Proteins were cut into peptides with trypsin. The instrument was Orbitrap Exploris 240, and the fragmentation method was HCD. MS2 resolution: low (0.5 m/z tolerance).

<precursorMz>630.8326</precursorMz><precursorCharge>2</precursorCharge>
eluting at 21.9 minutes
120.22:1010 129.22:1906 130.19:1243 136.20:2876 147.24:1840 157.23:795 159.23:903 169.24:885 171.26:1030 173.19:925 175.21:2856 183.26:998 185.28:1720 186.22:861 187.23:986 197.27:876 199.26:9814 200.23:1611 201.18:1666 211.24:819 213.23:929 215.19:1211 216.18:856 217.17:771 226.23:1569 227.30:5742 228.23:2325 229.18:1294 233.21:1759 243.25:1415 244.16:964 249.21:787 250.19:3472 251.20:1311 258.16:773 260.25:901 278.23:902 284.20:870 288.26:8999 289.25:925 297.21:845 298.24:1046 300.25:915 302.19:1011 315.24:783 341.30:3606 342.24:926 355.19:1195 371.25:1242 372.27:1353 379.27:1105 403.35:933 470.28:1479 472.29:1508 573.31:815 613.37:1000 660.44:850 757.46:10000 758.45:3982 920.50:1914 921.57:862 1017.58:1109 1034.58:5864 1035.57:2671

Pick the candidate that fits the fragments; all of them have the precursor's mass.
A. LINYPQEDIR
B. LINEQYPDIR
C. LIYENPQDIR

A: LINYPQEDIR.

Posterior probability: 99%
Labelled peaks: Y immonium = 136.20, y_1-H2O = 157.23, y_1 = 175.21, a_2 = 199.26, b_2 = 227.30, y_2 = 288.26, b_3 = 341.30, y_6(2+) = 379.27, y_3 = 403.35, y_5 = 660.44, y_6 = 757.46, y_6 M+1 = 758.45, y_7 = 920.50, y_7 M+1 = 921.57, y_8-NH3 = 1017.58, y_8 = 1034.58, y_8 M+1 = 1035.57